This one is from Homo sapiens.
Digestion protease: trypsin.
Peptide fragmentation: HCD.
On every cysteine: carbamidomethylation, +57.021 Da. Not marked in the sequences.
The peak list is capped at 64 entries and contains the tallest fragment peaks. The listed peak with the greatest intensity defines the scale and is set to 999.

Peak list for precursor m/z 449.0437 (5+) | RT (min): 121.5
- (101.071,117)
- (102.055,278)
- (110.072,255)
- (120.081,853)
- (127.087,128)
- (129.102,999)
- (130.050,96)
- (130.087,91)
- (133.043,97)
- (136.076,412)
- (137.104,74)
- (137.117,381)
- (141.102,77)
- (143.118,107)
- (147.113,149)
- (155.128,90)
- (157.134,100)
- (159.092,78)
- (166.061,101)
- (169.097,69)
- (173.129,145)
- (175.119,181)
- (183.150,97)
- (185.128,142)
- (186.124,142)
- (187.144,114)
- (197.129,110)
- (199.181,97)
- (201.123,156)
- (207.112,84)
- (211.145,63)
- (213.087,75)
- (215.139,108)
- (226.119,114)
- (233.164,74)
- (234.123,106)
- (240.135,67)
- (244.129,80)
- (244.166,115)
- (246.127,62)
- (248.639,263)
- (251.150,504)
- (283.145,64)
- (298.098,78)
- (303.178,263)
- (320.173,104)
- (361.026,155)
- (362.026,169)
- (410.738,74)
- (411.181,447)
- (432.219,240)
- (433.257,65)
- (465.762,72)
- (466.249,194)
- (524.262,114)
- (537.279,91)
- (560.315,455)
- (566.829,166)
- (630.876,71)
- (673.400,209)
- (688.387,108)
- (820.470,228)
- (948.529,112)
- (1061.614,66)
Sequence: IHCLENVDKALQFLKEQR, 99%
Bonds covered: 14 of 17 | Order taken from the database: I1-H2, E5-V7
Interpreted peaks:
  101.07 imm(Q)
  102.06 imm(E)
  110.07 imm(H)
  120.08 imm(F)
  133.04 imm(C(cam))
  157.13 internal-AL-CO
  175.12 y1
  185.13 internal-AL
  244.13 internal-DK
  251.15 b2
  298.10 internal-HC
  303.18 y2
  410.74 y6^2
  411.18 b3
  432.22 y3
  465.76 y7-H2O^2
  466.25 y7-NH3^2
  524.26 b4
  560.32 y4
  566.83 y9^2
  630.88 y10^2
  673.40 y5
  688.39 y11^2
  820.47 y6
  948.53 y7
  1061.61 y8